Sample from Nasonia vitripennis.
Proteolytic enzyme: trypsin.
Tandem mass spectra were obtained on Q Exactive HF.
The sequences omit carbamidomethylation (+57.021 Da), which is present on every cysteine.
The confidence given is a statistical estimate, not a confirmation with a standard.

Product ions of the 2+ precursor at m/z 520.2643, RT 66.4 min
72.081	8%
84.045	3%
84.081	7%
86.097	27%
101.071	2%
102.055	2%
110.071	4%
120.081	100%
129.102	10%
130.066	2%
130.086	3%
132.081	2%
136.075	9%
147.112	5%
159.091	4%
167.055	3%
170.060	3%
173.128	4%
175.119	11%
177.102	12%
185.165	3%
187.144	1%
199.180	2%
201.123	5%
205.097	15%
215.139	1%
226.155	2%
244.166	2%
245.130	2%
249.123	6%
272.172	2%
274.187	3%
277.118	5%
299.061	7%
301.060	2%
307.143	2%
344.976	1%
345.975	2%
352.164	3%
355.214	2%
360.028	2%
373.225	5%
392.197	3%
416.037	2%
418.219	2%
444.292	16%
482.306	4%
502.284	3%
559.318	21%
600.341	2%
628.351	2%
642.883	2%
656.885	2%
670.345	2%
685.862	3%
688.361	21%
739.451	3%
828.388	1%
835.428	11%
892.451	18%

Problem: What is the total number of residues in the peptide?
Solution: Length: 9 residues.

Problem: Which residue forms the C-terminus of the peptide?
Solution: That is arginine (R).

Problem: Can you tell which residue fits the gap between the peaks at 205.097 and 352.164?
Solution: Delta = 147.067; match: phenylalanine (F) (residue mass 147.068).

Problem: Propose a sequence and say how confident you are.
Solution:
1) FGFEDGLVR [0.99]

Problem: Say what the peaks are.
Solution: 72.081: imm V, 84.045: imm E-H2O, 86.097: imm L/I, 102.055: imm E, 120.081: imm F, 175.119: y1, 177.102: a2, 205.097: b2, 249.123: internal FE-CO, 274.187: y2, 277.118: internal FE, 352.164: b3, 418.219: y7^2+, 444.292: y4, 559.318: y5, 670.345: y6-H2O, 688.361: y6, 835.428: y7, 892.451: y8

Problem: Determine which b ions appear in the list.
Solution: b2 and b3.